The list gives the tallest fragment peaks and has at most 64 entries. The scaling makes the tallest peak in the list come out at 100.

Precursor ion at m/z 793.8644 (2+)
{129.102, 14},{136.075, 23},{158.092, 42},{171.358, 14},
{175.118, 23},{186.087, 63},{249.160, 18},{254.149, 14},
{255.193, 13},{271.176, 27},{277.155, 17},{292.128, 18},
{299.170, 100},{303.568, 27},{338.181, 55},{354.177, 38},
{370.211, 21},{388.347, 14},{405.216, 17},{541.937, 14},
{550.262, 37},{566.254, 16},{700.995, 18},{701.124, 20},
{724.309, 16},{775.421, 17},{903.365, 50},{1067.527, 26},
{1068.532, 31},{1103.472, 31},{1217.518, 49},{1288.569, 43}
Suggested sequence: NALANSLYC[Propionamide]P[Oxidation]DYR
Probability: 0.35
Fragment matches:
{129.102, 14} none,{136.075, 23} immonium Y,{158.092, 42} a2,{171.358, 14} none,
{175.118, 23} y1,{186.087, 63} b2,{249.160, 18} internal-LY-CO,{254.149, 14} none,
{255.193, 13} none,{271.176, 27} a3,{277.155, 17} internal-LY,{292.128, 18} none,
{299.170, 100} b3,{303.568, 27} none,{338.181, 55} y2,{354.177, 38} none,
{370.211, 21} b4,{388.347, 14} none,{405.216, 17} none,{541.937, 14} none,
{550.262, 37} none,{566.254, 16} y4,{700.995, 18} none,{701.124, 20} none,
{724.309, 16} none,{775.421, 17} none,{903.365, 50} y6,{1067.527, 26} none,
{1068.532, 31} none,{1103.472, 31} y8,{1217.518, 49} y9,{1288.569, 43} y10

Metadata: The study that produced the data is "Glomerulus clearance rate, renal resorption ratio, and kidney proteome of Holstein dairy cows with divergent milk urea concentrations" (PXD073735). The sample comes from Bos taurus. Experimental condition: strain: German Holstein; material: kidney cortex and medulla; medium: total mixed ration, 15% crude protein. Cleavage enzyme: trypsin. Mass spectrometer: Q Exactive HF.